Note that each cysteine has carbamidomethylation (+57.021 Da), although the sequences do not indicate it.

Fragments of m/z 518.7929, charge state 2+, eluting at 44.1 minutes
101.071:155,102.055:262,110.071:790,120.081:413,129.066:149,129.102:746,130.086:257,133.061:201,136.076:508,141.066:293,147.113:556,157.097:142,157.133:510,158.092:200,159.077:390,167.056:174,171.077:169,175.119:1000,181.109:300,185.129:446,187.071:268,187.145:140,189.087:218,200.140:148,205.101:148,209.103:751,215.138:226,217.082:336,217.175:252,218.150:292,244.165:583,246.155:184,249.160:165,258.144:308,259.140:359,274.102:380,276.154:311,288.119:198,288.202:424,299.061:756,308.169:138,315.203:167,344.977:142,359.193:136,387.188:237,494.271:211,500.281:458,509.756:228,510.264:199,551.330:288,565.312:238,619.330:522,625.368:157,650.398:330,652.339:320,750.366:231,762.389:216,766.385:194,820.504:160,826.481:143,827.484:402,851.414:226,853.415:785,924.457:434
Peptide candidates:
  TDGLVAVHPK: 99%
Modified residues: none | Formula: C46H77N13O14 | Share of listed intensity explained: 25% | Backbone bonds with an ion: 6 of 9 | Species: Homo sapiens | Observed mass: 1035.571 Da | Residues the ladder does not order: T1-D2, A6-H8
Fragment assignments:
110.07	Imm-H
129.10	y1-H2O
130.09	y1-NH3
147.11	y1
189.09	a2
217.08	b2
244.17	y2
274.10	b3
308.17	internal-AVH
359.19	a4
387.19	b4
551.33	y5
650.40	y6
820.50	y8
Further peaks fit a co-eluting peptide: ADTMTLEEK [z=2] - b2 187.07, y2 276.15, b3 288.12, y5 619.33, y6 750.37, y7 851.41

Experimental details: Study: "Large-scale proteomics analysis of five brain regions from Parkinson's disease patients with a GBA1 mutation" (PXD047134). Sample: Homo sapiens. Experimental condition: material: brain tissue; clinical group: idiopathic Parkinson's disease. Protease for the digest: trypsin. The peptide ions were fragmented by HCD; the mass spectrometer was Q Exactive HF.